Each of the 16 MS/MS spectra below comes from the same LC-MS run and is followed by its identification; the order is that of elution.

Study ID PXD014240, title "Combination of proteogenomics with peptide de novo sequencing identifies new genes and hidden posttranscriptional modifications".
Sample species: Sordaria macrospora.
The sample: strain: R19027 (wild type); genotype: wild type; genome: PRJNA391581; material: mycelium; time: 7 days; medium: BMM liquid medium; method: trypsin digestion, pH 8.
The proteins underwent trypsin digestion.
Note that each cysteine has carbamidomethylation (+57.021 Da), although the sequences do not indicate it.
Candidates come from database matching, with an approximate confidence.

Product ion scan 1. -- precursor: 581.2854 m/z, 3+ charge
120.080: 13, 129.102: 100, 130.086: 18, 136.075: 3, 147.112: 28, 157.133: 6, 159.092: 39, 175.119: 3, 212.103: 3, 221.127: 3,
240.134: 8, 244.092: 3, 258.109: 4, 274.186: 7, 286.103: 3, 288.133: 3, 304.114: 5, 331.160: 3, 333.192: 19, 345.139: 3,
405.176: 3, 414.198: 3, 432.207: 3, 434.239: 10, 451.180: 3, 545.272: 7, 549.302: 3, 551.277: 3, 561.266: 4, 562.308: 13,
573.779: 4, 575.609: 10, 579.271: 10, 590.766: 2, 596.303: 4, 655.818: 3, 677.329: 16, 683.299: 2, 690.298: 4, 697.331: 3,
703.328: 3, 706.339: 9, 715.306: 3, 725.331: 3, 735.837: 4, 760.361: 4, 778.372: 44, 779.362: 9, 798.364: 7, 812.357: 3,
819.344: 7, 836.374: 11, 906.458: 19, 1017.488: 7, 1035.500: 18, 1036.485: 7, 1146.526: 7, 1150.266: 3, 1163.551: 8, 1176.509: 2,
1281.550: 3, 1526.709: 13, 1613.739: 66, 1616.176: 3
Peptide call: KSDTFQEKTDQTWK (99%)
Matched intensity: 87%; Source protein: Peptidase A1 domain-containing protein (SMACR_07843, A0A8S8ZLD4); Measured neutral mass: 1740.834 Da
Peak assignments:
- 120.080: Imm-F
- 129.102: y1-H2O
- 130.086: y1-NH3
- 147.112: y1
- 159.092: Imm-W
- 244.092: internal DQ
- 258.109: internal QE
- 286.103: internal SDT-H2O
- 288.133: internal TW
- 304.114: internal SDT
- 331.160: b3
- 333.192: y2
- 345.139: internal TDQ
- 405.176: internal FQE
- 414.198: b4-H2O
- 432.207: b4
- 434.239: y3
- 451.180: internal SDTF
- 545.272: y4-NH3
- 551.277: a5
- 561.266: b5-H2O
- 562.308: y4
- 573.779: y9-NH3++
- 575.609: p-NH3+++
- 579.271: b5
- 590.766: b10++
- 655.818: y10++
- 677.329: y5
- 690.298: b6-NH3
- 697.331: y11-H2O++
- 706.339: y11++
- 760.361: y6-H2O
- 778.372: y6
- 798.364: b13++
- 819.344: b7-NH3
- 836.374: b7
- 906.458: y7
- 1017.488: y8-H2O
- 1035.500: y8
- 1146.526: y9-NH3
- 1163.551: y9
- 1526.709: y12
- 1613.739: y13

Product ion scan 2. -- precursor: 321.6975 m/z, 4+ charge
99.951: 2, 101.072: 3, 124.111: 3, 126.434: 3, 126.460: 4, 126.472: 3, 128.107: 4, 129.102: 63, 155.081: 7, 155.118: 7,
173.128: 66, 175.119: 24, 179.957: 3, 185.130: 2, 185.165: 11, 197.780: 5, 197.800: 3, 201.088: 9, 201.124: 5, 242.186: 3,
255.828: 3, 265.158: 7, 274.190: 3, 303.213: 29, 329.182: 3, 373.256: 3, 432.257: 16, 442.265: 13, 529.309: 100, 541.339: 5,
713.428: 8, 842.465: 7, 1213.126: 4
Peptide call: TVLKEAIPEKR (99%)
Matched intensity: 68%; Source protein: Citrate synthase (SMACR_05990, A0A8S8ZT26); Measured neutral mass: 1282.761 Da
Peak assignments:
- 173.128: a2
- 175.119: y1
- 185.130: internal AI
- 201.088: internal EA
- 201.124: b2
- 242.186: internal LK
- 265.158: y4++
- 303.213: y2
- 329.182: internal KEA
- 432.257: y3
- 442.265: internal LKEA
- 529.309: y4
- 713.428: y6
- 842.465: y7

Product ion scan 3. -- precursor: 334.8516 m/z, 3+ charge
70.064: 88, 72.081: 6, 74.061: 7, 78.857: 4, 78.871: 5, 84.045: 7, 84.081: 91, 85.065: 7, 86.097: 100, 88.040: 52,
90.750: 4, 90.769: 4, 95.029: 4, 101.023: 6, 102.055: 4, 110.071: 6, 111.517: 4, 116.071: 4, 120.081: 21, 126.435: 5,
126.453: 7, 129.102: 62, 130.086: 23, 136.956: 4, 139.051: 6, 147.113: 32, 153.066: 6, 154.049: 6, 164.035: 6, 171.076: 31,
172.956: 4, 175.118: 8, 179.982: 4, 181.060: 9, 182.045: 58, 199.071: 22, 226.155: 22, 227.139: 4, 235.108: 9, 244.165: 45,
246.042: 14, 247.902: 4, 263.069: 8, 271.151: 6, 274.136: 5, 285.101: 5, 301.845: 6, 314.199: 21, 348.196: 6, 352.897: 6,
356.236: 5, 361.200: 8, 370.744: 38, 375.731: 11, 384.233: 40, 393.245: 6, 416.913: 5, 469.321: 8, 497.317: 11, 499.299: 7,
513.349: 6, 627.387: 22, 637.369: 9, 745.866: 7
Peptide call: DM(ox)LNRIPK (99%)
Matched intensity: 66%; Source protein: Vacuolar proton pump subunit B (SMACR_06242, A0A8S8ZRD6); Measured neutral mass: 1001.533 Da
Peak assignments:
- 70.064: Imm-P
- 74.061: y1++
- 84.081: Imm-K-NH3
- 86.097: Imm-L/I
- 88.040: a1
- 129.102: y1-H2O
- 130.086: y1-NH3
- 147.113: y1
- 199.071: b2-CH4SO
- 226.155: y2-H2O
- 227.139: y2-NH3
- 244.165: y2
- 263.069: b2
- 271.151: internal NR
- 314.199: y5++
- 370.744: y6++
- 384.233: internal LNR
- 497.317: internal LNRI
- 513.349: y4
- 627.387: y5

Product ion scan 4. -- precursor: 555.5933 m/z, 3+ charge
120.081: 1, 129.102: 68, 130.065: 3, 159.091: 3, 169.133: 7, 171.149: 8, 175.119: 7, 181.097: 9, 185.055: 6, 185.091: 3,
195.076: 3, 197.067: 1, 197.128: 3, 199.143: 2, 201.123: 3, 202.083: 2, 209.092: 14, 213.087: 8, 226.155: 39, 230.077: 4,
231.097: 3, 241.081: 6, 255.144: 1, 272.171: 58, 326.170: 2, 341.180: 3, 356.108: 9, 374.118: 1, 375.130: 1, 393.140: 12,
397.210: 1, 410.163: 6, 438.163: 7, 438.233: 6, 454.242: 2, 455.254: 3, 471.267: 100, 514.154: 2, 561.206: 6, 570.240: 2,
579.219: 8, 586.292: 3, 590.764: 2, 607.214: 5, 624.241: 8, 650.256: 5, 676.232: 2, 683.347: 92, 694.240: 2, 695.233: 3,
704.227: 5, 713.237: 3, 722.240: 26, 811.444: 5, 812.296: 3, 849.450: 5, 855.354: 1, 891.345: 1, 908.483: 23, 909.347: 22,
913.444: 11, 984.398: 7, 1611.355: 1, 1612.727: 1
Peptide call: EPDNWDPKPDPQAR (90%)
Matched intensity: 37%; Source protein: FAD dependent oxidoreductase domain-containing protein (SMACR_02862, A0A8S8ZS38); Measured neutral mass: 1663.758 Da
Peak assignments:
- 159.091: Imm-W
- 175.119: y1
- 209.092: b2-H2O
- 341.180: internal DPK
- 438.163: b4-H2O
- 438.233: internal DPKP
- 454.242: y4-NH3
- 471.267: y4
- 586.292: y5
- 624.241: b5-H2O
- 683.347: y6
- 811.444: y7

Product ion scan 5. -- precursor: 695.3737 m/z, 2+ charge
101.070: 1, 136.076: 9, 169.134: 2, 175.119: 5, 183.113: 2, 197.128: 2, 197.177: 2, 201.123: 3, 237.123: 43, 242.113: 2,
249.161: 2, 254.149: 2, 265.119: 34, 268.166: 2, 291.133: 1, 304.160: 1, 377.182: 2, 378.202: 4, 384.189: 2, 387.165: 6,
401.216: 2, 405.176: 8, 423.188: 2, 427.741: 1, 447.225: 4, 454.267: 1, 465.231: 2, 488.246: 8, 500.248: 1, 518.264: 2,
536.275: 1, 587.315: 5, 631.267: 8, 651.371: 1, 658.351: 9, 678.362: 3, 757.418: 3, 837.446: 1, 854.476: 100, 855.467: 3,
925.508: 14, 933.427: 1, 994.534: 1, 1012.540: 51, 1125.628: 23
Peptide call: TYISAPVAVSPER (99%)
Matched intensity: 88%; Source protein: Eukaryotic translation initiation factor 3 subunit F (SMACR_02708, A0A8S9A052); Measured neutral mass: 1388.733 Da
Peak assignments:
- 136.076: Imm-Y
- 169.134: internal PV-CO
- 175.119: y1
- 183.113: internal IS-H2O
- 197.128: internal PV
- 201.123: internal IS
- 237.123: a2
- 265.119: b2
- 268.166: internal APV
- 304.160: y2
- 378.202: b3
- 384.189: y3-NH3
- 401.216: y3
- 427.741: y8++
- 447.225: b4-H2O
- 454.267: internal PVAVS
- 465.231: b4
- 488.246: y4
- 518.264: b5-H2O
- 536.275: b5
- 587.315: y5
- 658.351: y6
- 757.418: y7
- 837.446: y8-NH3
- 854.476: y8
- 925.508: y9
- 994.534: y10-H2O
- 1012.540: y10
- 1125.628: y11

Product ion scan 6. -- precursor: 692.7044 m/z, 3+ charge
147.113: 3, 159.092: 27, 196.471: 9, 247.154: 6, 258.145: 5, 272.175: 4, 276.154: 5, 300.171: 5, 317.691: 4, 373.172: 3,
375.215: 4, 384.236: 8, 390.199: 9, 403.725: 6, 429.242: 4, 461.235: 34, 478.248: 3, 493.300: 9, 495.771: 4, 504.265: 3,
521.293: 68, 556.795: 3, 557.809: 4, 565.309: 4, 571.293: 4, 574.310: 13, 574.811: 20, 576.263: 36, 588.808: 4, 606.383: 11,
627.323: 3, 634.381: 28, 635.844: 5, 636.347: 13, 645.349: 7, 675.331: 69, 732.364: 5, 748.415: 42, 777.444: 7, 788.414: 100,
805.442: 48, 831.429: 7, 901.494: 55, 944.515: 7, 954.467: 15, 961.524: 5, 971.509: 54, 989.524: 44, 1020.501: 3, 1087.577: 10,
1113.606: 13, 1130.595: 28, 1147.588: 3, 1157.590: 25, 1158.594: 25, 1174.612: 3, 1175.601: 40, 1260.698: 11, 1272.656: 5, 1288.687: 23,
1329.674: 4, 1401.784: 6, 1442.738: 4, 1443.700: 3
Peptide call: RLNHINGPSWLIVDANEK (99%)
Matched intensity: 80%; Source protein: Amine oxidase domain-containing protein (SMACR_02507, A0A8S8ZV60); Measured neutral mass: 2075.091 Da
Peak assignments:
- 147.113: y1
- 159.092: Imm-W
- 258.145: y2-H2O
- 272.175: internal WL-CO
- 276.154: y2
- 300.171: internal WL
- 317.691: b5++
- 373.172: y3-NH3
- 384.236: b3
- 390.199: y3
- 461.235: y4
- 493.300: a4
- 504.265: b4-NH3
- 521.293: b4
- 576.263: y5
- 606.383: a5
- 627.323: y11-H2O++
- 634.381: b5
- 635.844: b11-H2O++
- 675.331: y6
- 748.415: b6
- 777.444: a7
- 788.414: y7
- 805.442: b7
- 901.494: y8
- 971.509: b9-H2O
- 989.524: b9
- 1087.577: y9
- 1157.590: b10-H2O
- 1158.594: b10-NH3
- 1174.612: y10
- 1175.601: b10
- 1260.698: a11
- 1288.687: b11
- 1401.784: b12
- 1442.738: y13

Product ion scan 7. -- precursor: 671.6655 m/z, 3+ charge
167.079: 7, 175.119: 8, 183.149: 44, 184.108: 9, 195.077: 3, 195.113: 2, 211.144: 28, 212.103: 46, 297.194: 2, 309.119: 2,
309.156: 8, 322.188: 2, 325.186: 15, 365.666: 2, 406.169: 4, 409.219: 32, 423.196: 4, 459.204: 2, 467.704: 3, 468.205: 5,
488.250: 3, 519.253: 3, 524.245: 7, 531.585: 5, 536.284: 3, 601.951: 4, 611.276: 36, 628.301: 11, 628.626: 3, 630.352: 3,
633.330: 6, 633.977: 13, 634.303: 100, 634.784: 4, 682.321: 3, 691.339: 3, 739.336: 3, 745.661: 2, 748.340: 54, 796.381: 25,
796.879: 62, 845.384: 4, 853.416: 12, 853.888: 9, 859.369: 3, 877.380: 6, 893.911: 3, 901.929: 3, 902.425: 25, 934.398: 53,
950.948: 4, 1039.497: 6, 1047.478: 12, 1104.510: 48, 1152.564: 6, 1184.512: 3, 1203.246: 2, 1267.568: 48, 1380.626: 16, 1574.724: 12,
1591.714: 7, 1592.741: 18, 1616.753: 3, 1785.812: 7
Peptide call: LPPNPNLYGLGEHSDSFR (99%)
Matched intensity: 60%; Source protein: alpha-glucosidase (SMACR_08660, A0A8S8ZKC9); Measured neutral mass: 2011.975 Da
Peak assignments:
- 175.119: y1
- 183.149: a2
- 184.108: internal PN-CO
- 195.113: internal PP
- 211.144: b2
- 212.103: internal PN
- 309.156: internal PPN
- 322.188: y2
- 325.186: internal PNL
- 365.666: y6-H2O++
- 409.219: y3
- 423.196: internal PNPN
- 467.704: y8++
- 488.250: internal PNLY
- 524.245: y4
- 536.284: internal PNPNL
- 611.276: y5
- 633.330: b6
- 682.321: y12-NH3++
- 739.336: y13-NH3++
- 748.340: y6
- 796.381: y14++
- 859.369: y7-H2O
- 877.380: y7
- 901.929: y16++
- 934.398: y8
- 1047.478: y9
- 1104.510: y10
- 1267.568: y11
- 1574.724: y14-NH3
- 1785.812: y16-NH3

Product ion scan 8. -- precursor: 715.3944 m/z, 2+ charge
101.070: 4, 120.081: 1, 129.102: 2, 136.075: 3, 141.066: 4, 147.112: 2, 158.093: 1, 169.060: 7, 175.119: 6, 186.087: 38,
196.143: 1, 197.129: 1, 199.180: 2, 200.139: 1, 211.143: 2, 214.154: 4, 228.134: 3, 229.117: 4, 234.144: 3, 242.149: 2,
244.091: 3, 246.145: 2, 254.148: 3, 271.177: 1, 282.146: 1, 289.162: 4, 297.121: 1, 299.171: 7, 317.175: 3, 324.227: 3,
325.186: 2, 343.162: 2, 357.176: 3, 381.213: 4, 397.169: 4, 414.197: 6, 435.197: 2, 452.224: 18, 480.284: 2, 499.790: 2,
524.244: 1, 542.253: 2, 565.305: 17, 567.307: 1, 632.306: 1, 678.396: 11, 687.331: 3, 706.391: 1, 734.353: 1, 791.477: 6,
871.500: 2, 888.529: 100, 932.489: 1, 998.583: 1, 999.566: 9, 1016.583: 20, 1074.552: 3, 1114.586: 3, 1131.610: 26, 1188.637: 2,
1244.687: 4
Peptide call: ANLDQPLLIYNR (99%)
Matched intensity: 85%; Source protein: Uncharacterized protein (SMACR_00871, A0A8S9A7H8); Measured neutral mass: 1428.774 Da
Peak assignments:
- 101.070: Imm-Q
- 136.075: Imm-Y
- 158.093: a2
- 169.060: b2-NH3
- 175.119: y1
- 186.087: b2
- 200.139: internal NL-CO
- 211.143: internal PL
- 228.134: internal NL
- 229.117: internal LD
- 244.091: internal DQ
- 271.177: a3
- 282.146: b3-NH3
- 289.162: y2
- 299.171: b3
- 324.227: internal PLL
- 343.162: internal NLD
- 357.176: internal LDQ
- 397.169: b4-NH3
- 414.197: b4
- 435.197: y3-NH3
- 452.224: y3
- 524.244: b5-H2O
- 542.253: b5
- 565.305: y4
- 678.396: y5
- 706.391: p-H2O++
- 791.477: y6
- 871.500: y7-NH3
- 888.529: y7
- 999.566: y8-NH3
- 1016.583: y8
- 1114.586: y9-NH3
- 1131.610: y9
- 1244.687: y10

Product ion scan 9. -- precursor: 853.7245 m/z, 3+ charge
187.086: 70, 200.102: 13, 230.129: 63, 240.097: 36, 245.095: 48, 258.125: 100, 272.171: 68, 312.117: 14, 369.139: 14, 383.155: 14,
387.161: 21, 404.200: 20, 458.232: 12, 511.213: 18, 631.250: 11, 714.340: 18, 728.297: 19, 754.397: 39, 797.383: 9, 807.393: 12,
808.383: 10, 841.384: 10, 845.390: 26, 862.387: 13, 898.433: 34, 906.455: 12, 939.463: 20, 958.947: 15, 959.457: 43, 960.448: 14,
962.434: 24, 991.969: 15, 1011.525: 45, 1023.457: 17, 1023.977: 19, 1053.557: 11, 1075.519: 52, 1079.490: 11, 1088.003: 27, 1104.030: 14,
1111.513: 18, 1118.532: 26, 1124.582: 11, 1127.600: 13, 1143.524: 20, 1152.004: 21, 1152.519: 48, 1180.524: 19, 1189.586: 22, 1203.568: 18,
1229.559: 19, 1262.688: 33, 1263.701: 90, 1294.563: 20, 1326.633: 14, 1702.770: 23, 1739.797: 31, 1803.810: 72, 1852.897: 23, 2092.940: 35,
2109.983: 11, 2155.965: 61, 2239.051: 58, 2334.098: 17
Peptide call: AWEQELTSCEHILTM(ox)QQGEPR (90%)
Matched intensity: 29%; Source protein: Ubiquitin carboxyl-terminal hydrolase (SMACR_09023, A0A8S8ZXH7); Measured neutral mass: 2558.152 Da
Peak assignments:
- 230.129: a2
- 258.125: b2
- 272.171: y2
- 387.161: b3
- 458.232: y4
- 714.340: y6
- 797.383: y7-CH4SO
- 841.384: b7-NH3
- 898.433: y8-CH4SO
- 962.434: y8
- 1011.525: y9-CH4SO
- 1075.519: y9
- 2155.965: y18-NH3

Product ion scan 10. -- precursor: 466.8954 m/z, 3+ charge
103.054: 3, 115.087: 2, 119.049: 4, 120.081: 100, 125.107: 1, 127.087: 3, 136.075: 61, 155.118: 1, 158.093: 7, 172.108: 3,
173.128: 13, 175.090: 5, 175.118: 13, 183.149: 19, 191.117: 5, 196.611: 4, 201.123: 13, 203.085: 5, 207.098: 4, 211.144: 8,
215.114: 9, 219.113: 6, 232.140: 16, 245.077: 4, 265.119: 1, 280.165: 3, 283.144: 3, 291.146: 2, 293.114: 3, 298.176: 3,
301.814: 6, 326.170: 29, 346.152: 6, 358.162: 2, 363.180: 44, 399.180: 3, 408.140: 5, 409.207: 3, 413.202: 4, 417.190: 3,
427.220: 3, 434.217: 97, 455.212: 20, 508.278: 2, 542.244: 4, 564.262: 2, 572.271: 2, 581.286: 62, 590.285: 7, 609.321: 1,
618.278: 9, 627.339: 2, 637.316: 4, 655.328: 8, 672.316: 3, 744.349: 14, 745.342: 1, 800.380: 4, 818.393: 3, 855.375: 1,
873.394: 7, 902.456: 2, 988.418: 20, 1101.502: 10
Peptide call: LSPLDEYFAMGR (99%)
Matched intensity: 92%; Source protein: 5-methyltetrahydropteroyltriglutamate--homocysteine S-methyltransferase (SMACR_05345, A0A8S8ZWH3); Measured neutral mass: 1397.664 Da
Peak assignments:
- 120.081: Imm-F
- 136.075: Imm-Y
- 158.093: y1-NH3
- 173.128: a2
- 175.090: internal AM-CO
- 175.118: y1
- 183.149: internal PL-CO
- 191.117: internal FA-CO
- 201.123: b2
- 203.085: internal AM
- 211.144: internal PL
- 215.114: y2-NH3
- 219.113: internal FA
- 232.140: y2
- 245.077: internal DE
- 265.119: internal EY-CO
- 280.165: b3-H2O
- 291.146: y5++
- 293.114: internal EY
- 298.176: b3
- 326.170: internal PLD
- 346.152: y3-NH3
- 358.162: internal LDE
- 363.180: y3
- 408.140: internal DEY
- 413.202: internal SPLD
- 417.190: y4-NH3
- 434.217: y4
- 455.212: internal PLDE
- 508.278: b5-H2O
- 542.244: y9-H2O++
- 564.262: y5-NH3
- 581.286: y5
- 618.278: internal PLDEY
- 637.316: b6-H2O
- 655.328: b6
- 744.349: y6
- 800.380: b7-H2O
- 818.393: b7
- 855.375: y7-H2O
- 873.394: y7
- 988.418: y8
- 1101.502: y9

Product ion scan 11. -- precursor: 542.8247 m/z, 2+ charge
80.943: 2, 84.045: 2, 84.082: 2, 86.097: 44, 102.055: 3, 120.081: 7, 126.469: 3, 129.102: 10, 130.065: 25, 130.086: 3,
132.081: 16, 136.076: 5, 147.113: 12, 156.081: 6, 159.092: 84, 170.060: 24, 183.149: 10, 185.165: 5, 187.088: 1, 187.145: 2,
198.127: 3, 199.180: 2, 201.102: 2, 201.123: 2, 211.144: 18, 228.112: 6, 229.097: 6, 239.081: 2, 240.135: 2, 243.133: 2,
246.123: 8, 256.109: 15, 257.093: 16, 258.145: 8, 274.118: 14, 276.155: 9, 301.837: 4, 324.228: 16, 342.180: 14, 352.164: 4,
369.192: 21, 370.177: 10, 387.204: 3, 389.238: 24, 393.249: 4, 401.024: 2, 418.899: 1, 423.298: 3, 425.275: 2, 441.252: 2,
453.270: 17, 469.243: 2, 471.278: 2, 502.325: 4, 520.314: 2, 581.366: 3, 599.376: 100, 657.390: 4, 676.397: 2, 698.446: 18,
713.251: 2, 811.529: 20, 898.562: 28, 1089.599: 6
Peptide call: WSLVPILEK (99%)
Matched intensity: 72%; Source protein: Histidine kinase group protein (SMACR_02891, A0A8S8ZH53); Measured neutral mass: 1083.635 Da
Peak assignments:
- 84.045: Imm-E-H2O
- 84.082: Imm-K-NH3
- 86.097: Imm-L/I
- 102.055: Imm-E
- 129.102: y1-H2O
- 130.086: y1-NH3
- 147.113: y1
- 159.092: Imm-W
- 183.149: internal PI-CO
- 201.123: internal SL
- 211.144: internal PI
- 243.133: internal LE
- 246.123: a2
- 256.109: b2-H2O
- 258.145: y2-H2O
- 274.118: b2
- 276.155: y2
- 324.228: internal PIL
- 369.192: b3-H2O
- 387.204: b3
- 389.238: y3
- 423.298: internal LVPI
- 453.270: internal PILE
- 502.325: y4
- 581.366: y5-H2O
- 599.376: y5
- 698.446: y6
- 811.529: y7
- 898.562: y8

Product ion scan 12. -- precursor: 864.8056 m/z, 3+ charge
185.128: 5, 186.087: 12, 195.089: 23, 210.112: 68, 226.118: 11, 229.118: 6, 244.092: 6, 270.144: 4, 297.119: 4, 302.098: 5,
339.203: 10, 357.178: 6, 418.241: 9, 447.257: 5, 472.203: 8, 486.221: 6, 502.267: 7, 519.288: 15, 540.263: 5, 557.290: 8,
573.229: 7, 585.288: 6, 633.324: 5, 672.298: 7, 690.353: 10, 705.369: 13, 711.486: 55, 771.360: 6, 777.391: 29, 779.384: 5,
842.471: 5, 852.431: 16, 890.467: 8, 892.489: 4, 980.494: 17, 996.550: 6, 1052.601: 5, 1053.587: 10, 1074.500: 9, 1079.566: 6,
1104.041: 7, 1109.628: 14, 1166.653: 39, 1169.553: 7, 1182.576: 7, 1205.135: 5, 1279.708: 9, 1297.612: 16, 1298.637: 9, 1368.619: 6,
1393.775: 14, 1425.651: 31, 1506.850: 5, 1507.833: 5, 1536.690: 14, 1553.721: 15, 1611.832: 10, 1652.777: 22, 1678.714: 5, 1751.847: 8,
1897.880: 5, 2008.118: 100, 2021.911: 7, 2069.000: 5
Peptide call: LAGDEVPQLYLNLGGPEDPKVVLR (90%)
Matched intensity: 36%; Source protein: Beta-glucosidase cel3A (SMACR_04515, A0A8S8ZR20); Measured neutral mass: 2591.395 Da
Peak assignments:
- 185.128: b2
- 244.092: internal AGD
- 302.098: internal GDE
- 339.203: internal PQL
- 357.178: b4
- 486.221: b5
- 502.267: internal PQLY
- 557.290: a6
- 585.288: b6
- 711.486: y6
- 1052.601: y9
- 1109.628: y10
- 1166.653: y11
- 1393.775: y13
- 1506.850: y14
- 2008.118: y18

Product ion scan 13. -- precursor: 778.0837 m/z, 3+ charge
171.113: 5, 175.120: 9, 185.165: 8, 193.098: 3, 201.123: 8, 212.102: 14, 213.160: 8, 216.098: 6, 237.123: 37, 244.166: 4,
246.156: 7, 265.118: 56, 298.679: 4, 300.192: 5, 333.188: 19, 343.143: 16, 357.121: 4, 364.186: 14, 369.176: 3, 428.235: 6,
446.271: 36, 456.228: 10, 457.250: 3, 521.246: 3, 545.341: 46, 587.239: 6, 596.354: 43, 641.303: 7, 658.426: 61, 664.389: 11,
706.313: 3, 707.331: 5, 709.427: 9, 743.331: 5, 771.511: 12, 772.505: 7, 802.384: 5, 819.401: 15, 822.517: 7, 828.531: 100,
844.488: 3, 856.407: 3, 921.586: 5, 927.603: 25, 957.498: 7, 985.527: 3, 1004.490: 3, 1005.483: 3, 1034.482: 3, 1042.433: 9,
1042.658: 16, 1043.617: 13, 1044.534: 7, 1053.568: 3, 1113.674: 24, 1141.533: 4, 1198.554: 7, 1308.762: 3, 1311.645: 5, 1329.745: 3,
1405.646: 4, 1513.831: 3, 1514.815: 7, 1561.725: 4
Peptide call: TYVPNMIGGASQADVGILVISAR (99%)
Matched intensity: 71%; Source protein: Elongation factor 1-alpha (SMACR_03426, A0A8S8ZCE2); Measured neutral mass: 2331.229 Da
Peak assignments:
- 171.113: internal IG
- 175.120: y1
- 185.165: internal LV-CO
- 201.123: internal IS
- 212.102: internal PN
- 213.160: internal LV
- 216.098: internal SQ
- 237.123: a2
- 246.156: y2
- 265.118: b2
- 300.192: internal VIS
- 333.188: y3
- 343.143: internal PNM
- 364.186: b3
- 446.271: y4
- 456.228: internal PNMI
- 545.341: y5
- 658.426: y6
- 706.313: b6
- 771.511: y7
- 802.384: b7-NH3
- 819.401: b7
- 828.531: y8
- 927.603: y9
- 1004.490: b10
- 1113.674: y11
- 1405.646: b14
- 1513.831: y16
- 1561.725: b16

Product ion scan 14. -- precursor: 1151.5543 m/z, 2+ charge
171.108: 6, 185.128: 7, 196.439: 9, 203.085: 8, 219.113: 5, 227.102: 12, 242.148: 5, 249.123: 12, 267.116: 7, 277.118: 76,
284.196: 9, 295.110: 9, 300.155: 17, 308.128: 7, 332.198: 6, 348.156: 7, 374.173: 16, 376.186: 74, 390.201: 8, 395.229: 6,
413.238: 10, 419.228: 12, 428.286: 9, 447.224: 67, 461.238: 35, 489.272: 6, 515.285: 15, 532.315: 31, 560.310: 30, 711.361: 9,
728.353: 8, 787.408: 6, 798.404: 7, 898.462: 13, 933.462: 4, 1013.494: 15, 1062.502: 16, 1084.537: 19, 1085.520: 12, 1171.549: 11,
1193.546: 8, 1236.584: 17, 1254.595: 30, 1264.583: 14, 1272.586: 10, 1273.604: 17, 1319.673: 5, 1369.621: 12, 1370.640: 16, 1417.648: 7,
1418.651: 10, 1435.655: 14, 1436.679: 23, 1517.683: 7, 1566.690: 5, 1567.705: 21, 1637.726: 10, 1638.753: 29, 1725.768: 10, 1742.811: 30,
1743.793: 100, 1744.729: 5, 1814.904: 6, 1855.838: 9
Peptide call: FEVALPEFPKEGIDASTYMAS (90%)
Matched intensity: 42%; Source protein: ATP-dependent RNA helicase SUB2 (SMACR_05233, A0A8S8ZT97); Measured neutral mass: 2301.094 Da
Peak assignments:
- 249.123: a2
- 277.118: b2
- 284.196: internal VAL
- 300.155: internal EVA
- 308.128: y3
- 374.173: internal PEF
- 376.186: b3
- 413.238: internal EVAL
- 419.228: a4
- 447.224: b4
- 532.315: a5
- 560.310: b5
- 933.462: b8
- 1013.494: y19++
- 1272.586: y12
- 1369.621: y13
- 1725.768: y16-NH3
- 1742.811: y16
- 1814.904: b17-NH3

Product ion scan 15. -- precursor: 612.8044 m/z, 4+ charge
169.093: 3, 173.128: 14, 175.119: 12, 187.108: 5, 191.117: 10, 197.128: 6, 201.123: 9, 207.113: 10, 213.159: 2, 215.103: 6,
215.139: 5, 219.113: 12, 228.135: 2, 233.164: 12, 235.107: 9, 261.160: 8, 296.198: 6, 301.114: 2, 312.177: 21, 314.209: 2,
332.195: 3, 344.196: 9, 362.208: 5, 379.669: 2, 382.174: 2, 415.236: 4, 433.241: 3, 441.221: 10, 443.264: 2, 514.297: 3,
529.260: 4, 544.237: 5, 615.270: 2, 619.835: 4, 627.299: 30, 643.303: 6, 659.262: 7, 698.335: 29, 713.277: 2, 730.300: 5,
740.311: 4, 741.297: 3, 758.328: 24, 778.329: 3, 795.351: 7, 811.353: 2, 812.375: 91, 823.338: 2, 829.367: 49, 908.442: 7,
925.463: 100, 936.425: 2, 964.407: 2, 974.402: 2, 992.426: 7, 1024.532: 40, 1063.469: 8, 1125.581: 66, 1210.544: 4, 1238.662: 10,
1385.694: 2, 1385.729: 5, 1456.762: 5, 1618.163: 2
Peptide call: VDDKANDAYAFLTVLNAWEHR (99%)
Matched intensity: 93%; Source protein: Protein BCP1 (SMACR_04793, A0A8S9A6D5); Measured neutral mass: 2447.188 Da
Peak assignments:
- 173.128: internal TV-CO
- 175.119: y1
- 187.108: a2
- 191.117: internal AF-CO
- 197.128: internal LT-H2O
- 201.123: internal TV
- 207.113: internal AY-CO
- 213.159: internal VL
- 215.103: b2
- 215.139: internal LT
- 219.113: internal AF
- 228.135: internal LN
- 233.164: internal FL-CO
- 235.107: internal AY
- 261.160: internal FL
- 296.198: internal LTV-H2O
- 301.114: internal AND
- 312.177: y2
- 314.209: internal LTV
- 332.195: internal AFL
- 344.196: internal FLT-H2O
- 362.208: internal FLT
- 379.669: b7++
- 382.174: internal YAF
- 433.241: internal AFLT
- 441.221: y3
- 529.260: b5
- 619.835: y10++
- 627.299: y4
- 643.303: b6
- 698.335: y5
- 741.297: b7-NH3
- 758.328: b7
- 795.351: y6-NH3
- 811.353: b8-H2O
- 812.375: y6
- 829.367: b8
- 908.442: y7-NH3
- 925.463: y7
- 992.426: b9
- 1024.532: y8
- 1063.469: b10
- 1125.581: y9
- 1210.544: b11
- 1238.662: y10
- 1385.729: y11
- 1456.762: y12

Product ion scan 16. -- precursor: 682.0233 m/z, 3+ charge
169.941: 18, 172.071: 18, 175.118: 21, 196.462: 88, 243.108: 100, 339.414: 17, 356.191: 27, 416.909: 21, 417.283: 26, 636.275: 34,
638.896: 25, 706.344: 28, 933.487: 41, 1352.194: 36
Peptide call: NGAIVPMEVTVALLENAM(ox)R (90%)
Matched intensity: 48%; Source protein: Uridylate kinase (SMACR_00632, A0A8S8ZXP7); Measured neutral mass: 2043.048 Da
Peak assignments:
- 172.071: b2
- 175.118: y1
- 243.108: b3
- 356.191: b4
- 636.275: y5
- 933.487: y8